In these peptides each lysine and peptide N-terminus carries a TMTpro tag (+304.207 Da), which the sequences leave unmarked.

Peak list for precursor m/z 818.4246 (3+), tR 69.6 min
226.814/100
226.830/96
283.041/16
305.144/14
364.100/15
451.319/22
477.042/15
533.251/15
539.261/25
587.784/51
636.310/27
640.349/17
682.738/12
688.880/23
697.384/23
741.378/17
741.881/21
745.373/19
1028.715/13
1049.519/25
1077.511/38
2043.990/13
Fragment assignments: y1 451.319 | y3 697.384 | y8^2 640.349 | y9^2 688.880 | b7 1077.511 | b7^2 539.261 | b8^2 587.784 | b9^2 636.310 | b11^2 741.378 | a7 1049.519 | b11^2 13C 741.881
Rank 1: DRDEEGAPPPLFQMDK [90%]
Formula: C95[13C]14H171N23[15N]4O34S
Precursor error: -1.4 ppm
Explained intensity: 47%
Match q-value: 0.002
From protein: Type II secretion system protein GspH (Bd1590, Q6MMN6)
Position in protein: 97-112

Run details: The sample derives from Bdellovibrio bacteriovorus HD100. Sample conditions: strain: HD100 and K-12 MG1655; material: cell pellet; genotype: wild type; medium: Ca/HEPES buffer. Proteolytic enzyme: trypsin. The measurements were made on Orbitrap Fusion Lumos.